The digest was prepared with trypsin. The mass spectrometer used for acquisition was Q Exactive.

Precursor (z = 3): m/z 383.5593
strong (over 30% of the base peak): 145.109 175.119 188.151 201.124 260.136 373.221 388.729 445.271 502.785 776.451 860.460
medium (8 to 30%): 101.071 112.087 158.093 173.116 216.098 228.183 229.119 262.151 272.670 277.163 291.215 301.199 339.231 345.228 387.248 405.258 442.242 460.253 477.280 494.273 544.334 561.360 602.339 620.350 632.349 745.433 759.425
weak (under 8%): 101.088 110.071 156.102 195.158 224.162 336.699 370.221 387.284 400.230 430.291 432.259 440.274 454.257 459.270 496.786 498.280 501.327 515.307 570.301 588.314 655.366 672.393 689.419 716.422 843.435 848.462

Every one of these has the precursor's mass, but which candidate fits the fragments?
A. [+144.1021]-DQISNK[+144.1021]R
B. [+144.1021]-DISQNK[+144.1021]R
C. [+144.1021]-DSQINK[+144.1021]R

B, namely [+144.1021]-DISQNK[+144.1021]R. Match counts for b and y ions: 6 for A, 11 for B and 6 for C.

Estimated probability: 0.99
Peak labels:
175.119 → y(1)
224.162 → y(2)^2+
561.360 → y(3)
689.419 → y(4)
776.451 → y(5)
388.729 → y(5)^2+
445.271 → y(6)^2+
260.136 → b(1)
373.221 → b(2)
460.253 → b(3)
588.314 → b(4)
158.093 → y(1)-NH3
430.291 → y(2)-NH3
544.334 → y(3)-NH3
272.670 → y(3)-NH3^2+
672.393 → y(4)-NH3
336.699 → y(4)-NH3^2+
759.425 → y(5)-NH3
442.242 → b(3)-H2O
570.301 → b(4)-H2O
345.228 → a(2)
432.259 → a(3)
201.124 → int. IS
216.098 → int. SQ
387.248 → int. NK[+144.1021]
515.307 → int. QNK[+144.1021]
602.339 → int. SQNK[+144.1021]
101.071 → imm(Q)
112.087 → imm(R-NH3)
145.109 → cleaved tag